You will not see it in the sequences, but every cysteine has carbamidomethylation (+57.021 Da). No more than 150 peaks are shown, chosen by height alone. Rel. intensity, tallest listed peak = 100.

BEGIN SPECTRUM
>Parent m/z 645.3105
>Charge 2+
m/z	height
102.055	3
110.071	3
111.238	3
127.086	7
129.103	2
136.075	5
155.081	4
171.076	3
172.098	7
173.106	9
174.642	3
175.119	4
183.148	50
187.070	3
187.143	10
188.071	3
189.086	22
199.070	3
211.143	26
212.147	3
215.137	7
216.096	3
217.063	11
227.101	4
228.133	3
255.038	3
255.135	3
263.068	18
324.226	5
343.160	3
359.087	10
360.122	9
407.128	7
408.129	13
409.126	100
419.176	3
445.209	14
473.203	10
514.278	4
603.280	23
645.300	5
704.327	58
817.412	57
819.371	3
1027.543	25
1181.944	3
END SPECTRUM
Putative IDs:
- M[Oxidation]DPIITGGGQER (near certain, 99%)
Modified residues: oxidation on M1 | Calculated mass: 1288.6082 Da | Error: -1.3 ppm | Bond coverage: 6 of 11 | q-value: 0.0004 | Protein match: Cysteine desulfurase, mitochondrial (DASC09_043380, A0AAV5QQF2) | Measured neutral mass: 1288.606 Da | Residues whose order the peaks leave open: M1-D2, G7-E11
Matched peaks: y7+ = 704.327, y8+ = 817.412, y10+ = 1027.543, y6+ = 603.280, b2+ = 263.068, a4+ = 445.209, b4+ = 473.203, b3+ = 360.122, PII internal = 324.226, y10++ = 514.278, y1+ = 175.119, TGG internal = 216.096, imm. E = 102.055, b2-CH4SO+ = 199.070

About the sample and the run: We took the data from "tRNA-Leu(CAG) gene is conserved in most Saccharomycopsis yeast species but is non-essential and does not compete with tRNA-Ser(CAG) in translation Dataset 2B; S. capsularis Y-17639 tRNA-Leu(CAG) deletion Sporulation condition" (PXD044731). Sample species: Saccharomycopsis capsularis. Sample conditions: strain: NRRL Y-17639; genotype: tRNA-Leu(CAG) deletion; material: cells; treatment: sporulation condition; medium: YM agar; time: 24 days at 25 °C. The digest was prepared with trypsin. Note that the instrument was Q Exactive. Fragment m/z values are singly charged equivalents where a charge could be assigned, and as recorded otherwise.